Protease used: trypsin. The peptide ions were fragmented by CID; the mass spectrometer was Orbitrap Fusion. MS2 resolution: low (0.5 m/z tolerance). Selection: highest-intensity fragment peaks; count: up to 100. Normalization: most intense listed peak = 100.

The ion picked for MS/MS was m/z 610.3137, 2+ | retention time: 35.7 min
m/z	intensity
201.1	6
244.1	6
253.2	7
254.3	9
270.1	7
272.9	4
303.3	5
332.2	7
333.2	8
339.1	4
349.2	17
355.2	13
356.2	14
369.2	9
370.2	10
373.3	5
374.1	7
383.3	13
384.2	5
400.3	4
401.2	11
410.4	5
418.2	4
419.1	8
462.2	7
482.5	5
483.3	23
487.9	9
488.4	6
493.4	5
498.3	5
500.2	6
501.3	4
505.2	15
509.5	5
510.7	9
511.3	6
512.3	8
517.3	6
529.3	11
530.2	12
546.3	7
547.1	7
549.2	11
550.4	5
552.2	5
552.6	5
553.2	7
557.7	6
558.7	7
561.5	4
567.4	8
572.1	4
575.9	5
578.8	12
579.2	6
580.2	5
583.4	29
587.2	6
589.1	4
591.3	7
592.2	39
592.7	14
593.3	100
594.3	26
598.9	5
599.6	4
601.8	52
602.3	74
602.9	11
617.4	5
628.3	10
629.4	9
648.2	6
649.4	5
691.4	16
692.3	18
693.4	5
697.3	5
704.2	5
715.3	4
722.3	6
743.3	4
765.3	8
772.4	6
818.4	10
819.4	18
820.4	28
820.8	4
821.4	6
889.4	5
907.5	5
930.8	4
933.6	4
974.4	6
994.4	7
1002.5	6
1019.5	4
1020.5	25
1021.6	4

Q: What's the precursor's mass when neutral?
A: 1218.613 Da, which is the difference m/z − 1.00728 multiplied by 2.

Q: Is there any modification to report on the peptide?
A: No, none.

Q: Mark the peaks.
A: 201.1 b2, 270.1 b3-H2O, 303.3 y3, 373.3 a4, 383.3 b4-H2O, 401.2 b4, 418.2 y4, 505.2 y5, 511.3 b5-H2O, 512.3 b5-NH3, 529.3 b5, 592.2 y6, 628.3 b6, 691.4 y7, 697.3 b7-H2O, 715.3 b7, 819.4 y8, 974.4 b10, 1002.5 y10-NH3, 1019.5 y10

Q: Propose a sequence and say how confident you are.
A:
#1 VTSIQVSSDGAR | near certain, 99%

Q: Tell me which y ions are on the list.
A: y3, y4, y5, y6, y7, y8 and y10.

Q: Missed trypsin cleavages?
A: No.